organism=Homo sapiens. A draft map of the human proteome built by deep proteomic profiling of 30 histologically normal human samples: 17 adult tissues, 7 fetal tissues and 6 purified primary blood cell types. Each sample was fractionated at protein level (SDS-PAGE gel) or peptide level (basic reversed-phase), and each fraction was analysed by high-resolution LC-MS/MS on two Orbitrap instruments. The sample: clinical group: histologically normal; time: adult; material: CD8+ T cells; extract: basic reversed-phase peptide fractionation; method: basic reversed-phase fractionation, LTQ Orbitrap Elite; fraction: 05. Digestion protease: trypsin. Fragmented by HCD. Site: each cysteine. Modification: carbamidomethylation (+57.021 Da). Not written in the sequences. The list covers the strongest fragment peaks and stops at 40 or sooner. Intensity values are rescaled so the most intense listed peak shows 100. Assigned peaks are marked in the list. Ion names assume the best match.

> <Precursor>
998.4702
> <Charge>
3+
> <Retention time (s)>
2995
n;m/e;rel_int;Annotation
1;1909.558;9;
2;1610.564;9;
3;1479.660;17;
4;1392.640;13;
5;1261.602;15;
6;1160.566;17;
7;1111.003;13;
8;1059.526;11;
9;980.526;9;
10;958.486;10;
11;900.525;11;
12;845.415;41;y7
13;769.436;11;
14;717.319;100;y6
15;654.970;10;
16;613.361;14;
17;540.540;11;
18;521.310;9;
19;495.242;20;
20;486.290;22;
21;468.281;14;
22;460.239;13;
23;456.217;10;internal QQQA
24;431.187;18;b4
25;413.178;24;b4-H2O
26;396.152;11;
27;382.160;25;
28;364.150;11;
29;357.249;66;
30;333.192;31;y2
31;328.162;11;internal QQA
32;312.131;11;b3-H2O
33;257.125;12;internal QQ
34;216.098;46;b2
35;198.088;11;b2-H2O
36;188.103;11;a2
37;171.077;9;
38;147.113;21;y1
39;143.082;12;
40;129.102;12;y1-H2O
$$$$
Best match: NTNTINN(deam)GTQQQAQSMTTTIKPGDDWK 50%; alternatively NTNTIN(deam)NGTQQQAQSMTTTIKPGDDWK 10%; alternatively NTNTINNGTQQQ(deam)AQSMTTTIKPGDDWK 5%; alternatively NTNTINNGTQQ(deam)QAQSMTTTIKPGDDWK 5%
Too few site-determining ions to place the modification firmly.
Precursor neutral mass: 2992.389 Da